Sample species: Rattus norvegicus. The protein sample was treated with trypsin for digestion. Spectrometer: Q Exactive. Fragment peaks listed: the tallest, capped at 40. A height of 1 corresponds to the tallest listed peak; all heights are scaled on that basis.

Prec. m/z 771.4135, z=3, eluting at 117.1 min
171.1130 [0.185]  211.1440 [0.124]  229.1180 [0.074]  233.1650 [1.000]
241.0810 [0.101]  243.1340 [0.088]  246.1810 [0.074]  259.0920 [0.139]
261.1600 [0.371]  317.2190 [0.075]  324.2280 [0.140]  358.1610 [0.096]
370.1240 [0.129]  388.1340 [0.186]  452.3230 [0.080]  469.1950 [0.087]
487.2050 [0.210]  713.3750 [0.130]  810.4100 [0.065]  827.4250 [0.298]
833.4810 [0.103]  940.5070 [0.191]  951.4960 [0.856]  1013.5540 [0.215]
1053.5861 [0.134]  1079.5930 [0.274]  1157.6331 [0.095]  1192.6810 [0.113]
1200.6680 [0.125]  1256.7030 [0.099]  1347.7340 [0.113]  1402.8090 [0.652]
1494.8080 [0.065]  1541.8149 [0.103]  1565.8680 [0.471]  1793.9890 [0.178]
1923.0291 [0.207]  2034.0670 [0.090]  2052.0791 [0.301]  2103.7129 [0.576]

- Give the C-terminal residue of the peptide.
  It is lysine (K).

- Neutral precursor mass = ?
  The expression (m/z − 1.00728) × 3 evaluates to 2311.219 Da.

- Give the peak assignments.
  171.1130 internal-AV
211.1440 internal-PL
229.1180 internal-EV
233.1650 a2
241.0810 internal-EE-H2O
243.1340 internal-LE
246.1810 y2
259.0920 internal-EE
261.1600 b2
317.2190 y3
324.2280 internal-PLL
358.1610 internal-EEV
370.1240 internal-EEE-H2O
388.1340 internal-EEE
452.3230 internal-PLLK
487.2050 internal-EEEV
951.4960 y9
1079.5930 y10
1192.6810 y11
1402.8090 y13
1565.8680 y14
1793.9890 y16
1923.0291 y17
2034.0670 y18-H2O
2052.0791 y18

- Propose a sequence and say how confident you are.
  FLEEEVYPLLKPYGSVMAVK (99%)

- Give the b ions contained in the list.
  b2.